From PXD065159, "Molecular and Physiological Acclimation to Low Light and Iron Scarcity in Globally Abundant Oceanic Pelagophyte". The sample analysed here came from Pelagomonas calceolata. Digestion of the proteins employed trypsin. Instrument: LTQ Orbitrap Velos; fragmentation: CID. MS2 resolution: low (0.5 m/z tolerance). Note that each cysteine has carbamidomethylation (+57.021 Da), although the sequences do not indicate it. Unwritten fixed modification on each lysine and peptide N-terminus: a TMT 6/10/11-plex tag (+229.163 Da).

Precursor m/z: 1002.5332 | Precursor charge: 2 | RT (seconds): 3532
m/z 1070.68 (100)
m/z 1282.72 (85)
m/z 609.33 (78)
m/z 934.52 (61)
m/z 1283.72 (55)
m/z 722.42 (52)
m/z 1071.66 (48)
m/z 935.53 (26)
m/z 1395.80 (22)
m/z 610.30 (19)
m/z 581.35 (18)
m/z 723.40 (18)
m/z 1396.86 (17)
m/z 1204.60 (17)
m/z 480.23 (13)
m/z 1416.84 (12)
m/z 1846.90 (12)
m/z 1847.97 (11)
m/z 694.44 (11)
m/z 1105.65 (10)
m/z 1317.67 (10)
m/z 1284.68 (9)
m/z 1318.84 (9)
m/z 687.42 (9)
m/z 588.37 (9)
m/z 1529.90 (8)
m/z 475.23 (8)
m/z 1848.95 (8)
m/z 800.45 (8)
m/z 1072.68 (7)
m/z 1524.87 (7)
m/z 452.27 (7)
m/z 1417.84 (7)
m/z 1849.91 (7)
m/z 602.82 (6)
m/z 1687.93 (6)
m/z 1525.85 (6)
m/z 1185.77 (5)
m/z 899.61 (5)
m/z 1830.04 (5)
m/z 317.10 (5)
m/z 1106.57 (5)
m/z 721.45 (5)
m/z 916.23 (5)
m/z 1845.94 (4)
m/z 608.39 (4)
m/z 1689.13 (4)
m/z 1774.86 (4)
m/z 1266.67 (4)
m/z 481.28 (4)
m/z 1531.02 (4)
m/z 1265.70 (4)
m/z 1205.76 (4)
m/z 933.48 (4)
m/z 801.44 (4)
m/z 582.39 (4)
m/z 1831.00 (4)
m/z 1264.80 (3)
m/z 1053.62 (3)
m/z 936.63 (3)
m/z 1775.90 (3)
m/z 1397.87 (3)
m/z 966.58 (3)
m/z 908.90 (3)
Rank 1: SYELPDGNVIVIGNER
Confidence: confident, 99%
PTMs: only the fixed ones | Molecular formula: C85[13C]4H143N22[15N]O29 | Calculated monoisotopic mass: 2003.0527 Da | Bond coverage: 12 of 15 | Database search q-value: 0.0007 | Precursor neutral mass: 2003.052 Da | Residues whose order the peaks leave open: G7-N8, G13-E15
Peak assignments: 317.10 (b1); 452.27 (a2); 475.23 (y4); 480.23 (b2); 481.28 (b2 13C); 581.35 (a3); 588.37 (y5); 609.33 (b3); 610.30 (b3 13C); 687.42 (y6); 694.44 (a4); 722.42 (b4); 723.40 (b4 13C); 800.45 (y7); 899.61 (y8); 934.52 (b6); 935.53 (b6 13C); 1053.62 (y10-17); 1070.68 (y10); 1071.66 (y10 13C); 1105.65 (b8); 1106.57 (b8 13C); 1185.77 (y11); 1204.60 (b9); 1205.76 (b9 13C); 1264.80 (y12-18); 1265.70 (y12-17); 1282.72 (y12); 1283.72 (y12 13C); 1317.67 (b10); 1318.84 (b10 13C); 1395.80 (y13); 1396.86 (y13 13C); 1416.84 (b11); 1417.84 (b11 13C); 1524.87 (y14); 1525.85 (y14 13C); 1529.90 (b12); 1531.02 (b12 13C); 1687.93 (y15); 1830.04 (b15); 1831.00 (b15 13C)